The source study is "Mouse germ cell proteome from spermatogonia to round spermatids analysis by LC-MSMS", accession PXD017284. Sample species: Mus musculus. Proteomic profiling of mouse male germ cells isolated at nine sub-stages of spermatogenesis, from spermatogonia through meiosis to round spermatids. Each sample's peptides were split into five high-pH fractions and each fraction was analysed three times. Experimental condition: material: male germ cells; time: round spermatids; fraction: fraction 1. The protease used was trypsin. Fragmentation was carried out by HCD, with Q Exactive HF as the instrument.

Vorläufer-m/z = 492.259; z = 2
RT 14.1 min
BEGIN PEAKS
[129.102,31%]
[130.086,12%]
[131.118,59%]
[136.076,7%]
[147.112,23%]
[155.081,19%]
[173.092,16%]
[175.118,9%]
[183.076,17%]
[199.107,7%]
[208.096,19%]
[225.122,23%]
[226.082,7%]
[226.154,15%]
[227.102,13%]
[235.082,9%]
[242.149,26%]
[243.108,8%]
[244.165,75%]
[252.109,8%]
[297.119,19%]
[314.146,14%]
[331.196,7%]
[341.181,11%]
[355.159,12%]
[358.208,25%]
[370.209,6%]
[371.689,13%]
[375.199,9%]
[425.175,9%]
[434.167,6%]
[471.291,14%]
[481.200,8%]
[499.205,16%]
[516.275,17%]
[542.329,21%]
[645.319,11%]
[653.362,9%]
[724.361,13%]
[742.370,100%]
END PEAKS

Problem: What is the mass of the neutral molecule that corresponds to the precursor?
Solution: In daltons, 982.503, from (m/z − 1.00728) × 2.

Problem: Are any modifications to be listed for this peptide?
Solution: No, nothing to report.

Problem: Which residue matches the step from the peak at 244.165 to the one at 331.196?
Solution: The step is 87.031; serine (S) has residue mass 87.032 and matches it.

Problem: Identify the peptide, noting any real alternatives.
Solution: LQPEQGSPK
Conf.: very high, 99%

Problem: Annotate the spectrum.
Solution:
y1-H2O+: 129.102
y1-NH3+: 130.086
y1+: 147.112
PE-CO internal: 199.107
b2-NH3+: 225.122
y2-H2O+: 226.154
PE internal: 227.102
b2+: 242.149
y2+: 244.165
y3+: 331.196
QPE internal: 355.159
y4-H2O+: 370.209
y7++: 371.689
y5+: 516.275
y6+: 645.319
y7-H2O+: 724.361
y7+: 742.370

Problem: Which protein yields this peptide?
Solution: Apoptotic chromatin condensation inducer in the nucleus (Acin1, Q9JIX8), residues 723 to 731.